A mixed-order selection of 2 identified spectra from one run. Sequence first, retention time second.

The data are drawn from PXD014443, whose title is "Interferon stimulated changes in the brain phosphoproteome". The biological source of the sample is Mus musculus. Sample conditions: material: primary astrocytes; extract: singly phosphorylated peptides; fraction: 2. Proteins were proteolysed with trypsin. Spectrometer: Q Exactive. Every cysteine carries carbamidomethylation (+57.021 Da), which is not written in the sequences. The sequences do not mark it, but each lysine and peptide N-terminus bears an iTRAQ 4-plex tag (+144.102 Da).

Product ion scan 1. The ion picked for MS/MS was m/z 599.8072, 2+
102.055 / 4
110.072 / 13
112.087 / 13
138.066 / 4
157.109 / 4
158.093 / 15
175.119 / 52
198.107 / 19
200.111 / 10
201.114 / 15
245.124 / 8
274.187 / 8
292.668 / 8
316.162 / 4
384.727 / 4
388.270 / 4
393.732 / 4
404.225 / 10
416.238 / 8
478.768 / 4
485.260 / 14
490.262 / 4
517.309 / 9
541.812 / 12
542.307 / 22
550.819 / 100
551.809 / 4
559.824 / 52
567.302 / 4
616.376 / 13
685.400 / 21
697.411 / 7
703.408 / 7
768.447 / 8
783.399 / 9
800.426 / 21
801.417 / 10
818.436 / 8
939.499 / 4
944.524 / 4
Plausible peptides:
1. RDS(ph)VLAASR - 99%
Marked peaks: 112.087 [imm(R-NH3)] | 157.109 [y1-H2O+] | 158.093 [y1-NH3+] | 175.119 [y1+] | 245.124 [y2-NH3+] | 292.668 [b4-H3PO4++] | 316.162 [y3-NH3+] | 384.727 [b6-H3PO4++] | 404.225 [y4+] | 416.238 [b2+] | 485.260 [b3-H3PO4+] | 517.309 [y5+] | 550.819 [parent-H3PO4++] | 616.376 [y6+] | 685.400 [y7-H3PO4+] | 697.411 [b5-H3PO4+] | 768.447 [b6-H3PO4+] | 800.426 [y8-H3PO4+]
RT (min): 48.7

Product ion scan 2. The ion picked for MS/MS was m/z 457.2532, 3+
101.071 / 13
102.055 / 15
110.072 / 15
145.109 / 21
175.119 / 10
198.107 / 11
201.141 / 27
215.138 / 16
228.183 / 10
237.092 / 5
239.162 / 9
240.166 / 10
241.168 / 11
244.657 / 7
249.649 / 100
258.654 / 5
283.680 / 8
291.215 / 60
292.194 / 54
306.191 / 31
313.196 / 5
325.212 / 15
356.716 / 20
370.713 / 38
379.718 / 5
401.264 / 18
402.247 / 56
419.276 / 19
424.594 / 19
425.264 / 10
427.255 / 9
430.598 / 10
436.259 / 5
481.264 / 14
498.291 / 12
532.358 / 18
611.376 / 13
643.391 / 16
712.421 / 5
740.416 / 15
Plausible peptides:
1. RQS(ph)LELQK - 99%
Marked peaks: 101.071 [imm(Q)] | 102.055 [imm(E)] | 145.109 [whole tag] | 215.138 [b2++] | 249.649 [b3-H3PO4++] | 291.215 [y1+] | 306.191 [b4-H3PO4++] | 370.713 [b5-H3PO4++] | 401.264 [y2-H2O+] | 402.247 [y2-NH3+] | 419.276 [y2+] | 424.594 [parent-H3PO4+++] | 427.255 [b6-H3PO4++] | 498.291 [b3-H3PO4+] | 532.358 [y3+] | 611.376 [b4-H3PO4+] | 643.391 [y4-H2O+] | 740.416 [b5-H3PO4+]
RT (min): 61.1